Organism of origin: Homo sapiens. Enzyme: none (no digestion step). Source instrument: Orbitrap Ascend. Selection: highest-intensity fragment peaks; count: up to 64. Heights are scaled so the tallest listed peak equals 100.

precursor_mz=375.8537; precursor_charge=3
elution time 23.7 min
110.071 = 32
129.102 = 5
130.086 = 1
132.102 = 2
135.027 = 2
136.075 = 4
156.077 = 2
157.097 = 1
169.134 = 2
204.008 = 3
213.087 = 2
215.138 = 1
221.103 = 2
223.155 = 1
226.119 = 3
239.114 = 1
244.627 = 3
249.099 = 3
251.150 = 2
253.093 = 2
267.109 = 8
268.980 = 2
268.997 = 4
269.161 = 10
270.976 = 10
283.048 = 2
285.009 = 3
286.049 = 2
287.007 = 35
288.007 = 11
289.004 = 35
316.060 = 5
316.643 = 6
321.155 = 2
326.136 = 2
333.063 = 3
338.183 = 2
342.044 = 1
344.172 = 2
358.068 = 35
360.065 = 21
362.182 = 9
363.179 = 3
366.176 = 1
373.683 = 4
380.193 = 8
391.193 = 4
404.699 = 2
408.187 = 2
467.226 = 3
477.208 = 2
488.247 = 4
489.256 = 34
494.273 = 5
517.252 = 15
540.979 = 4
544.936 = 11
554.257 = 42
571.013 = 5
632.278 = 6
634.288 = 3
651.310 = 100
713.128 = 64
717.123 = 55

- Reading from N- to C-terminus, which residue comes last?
  Leucine or isoleucine, symbol L/I.

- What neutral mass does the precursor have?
  Applying (m/z − 1.00728) × 3 yields 1124.539 Da.

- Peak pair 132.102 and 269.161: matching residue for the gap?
  Taking the difference yields 137.059, in agreement with histidine (H), residue mass 137.059.

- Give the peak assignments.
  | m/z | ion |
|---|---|
| 132.102 | y1 +L |
| 269.161 | y2 +H |
| 494.273 | y4 +PQ |
| 373.683 | y6^2 +HD |
| 267.109 | b2 +HE |
| 380.193 | b3 +I |
| 517.252 | b4 +H |
| 632.278 | b5 +D |
| 316.643 | b5^2 |
| 251.150 | y2-H2O |
| 249.099 | b2-H2O |
| 362.182 | b3-H2O |
| 239.114 | a2 |
| 489.256 | a4 |
| 110.071 | imm. H |

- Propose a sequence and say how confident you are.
  HEIHDPQHL [99%]

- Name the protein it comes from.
  Zinc finger protein 644 (ZNF644, Q9H582), residues 931 to 939.

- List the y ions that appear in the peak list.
  y1, y2, y4 and y6.

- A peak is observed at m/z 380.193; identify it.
  The m/z 380.193 peak is b3, meaning the first 3 residues (HEI), charge 1+.

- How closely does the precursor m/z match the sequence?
  The theoretical value, m/z 375.8527, yields a relative error of +2.6 ppm.